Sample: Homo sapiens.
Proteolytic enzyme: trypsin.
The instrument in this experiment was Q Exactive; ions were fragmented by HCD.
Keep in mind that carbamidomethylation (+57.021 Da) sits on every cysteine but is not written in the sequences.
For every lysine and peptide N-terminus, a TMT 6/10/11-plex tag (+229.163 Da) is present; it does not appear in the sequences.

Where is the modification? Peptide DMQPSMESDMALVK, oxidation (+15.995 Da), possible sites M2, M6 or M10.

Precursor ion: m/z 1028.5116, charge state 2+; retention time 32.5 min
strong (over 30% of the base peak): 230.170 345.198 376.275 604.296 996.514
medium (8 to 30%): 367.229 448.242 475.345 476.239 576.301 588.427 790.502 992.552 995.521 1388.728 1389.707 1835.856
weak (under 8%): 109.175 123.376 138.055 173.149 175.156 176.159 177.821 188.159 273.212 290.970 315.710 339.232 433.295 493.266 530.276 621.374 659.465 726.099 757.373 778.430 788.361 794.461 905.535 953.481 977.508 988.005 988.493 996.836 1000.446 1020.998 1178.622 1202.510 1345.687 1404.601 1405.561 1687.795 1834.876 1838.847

Modified at M6: DMQPSM(+15.99)ESDMALVK. Modification at M6 explains b_2 at 476.239 and b_3 at 604.296; modification at M2 does not. Ion evidence (y_5 at 790.502, y_6 at 905.535 and y_7 at 992.552) fits M6, not M10.

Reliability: 99%
Fragment assignments: cleaved tag at 230.170; p-64^2 at 996.514; y_1 at 376.275; b_3 at 604.296; b_1 at 345.198; b_2 at 476.239; y_11-64 at 1388.728; a_3 at 576.301; y_5 at 790.502; a_2 at 448.242; y_2 at 475.345; y_3 at 588.427; y_7 at 992.552; y_4 at 659.465; b_11-64 at 1404.601; y_6 at 905.535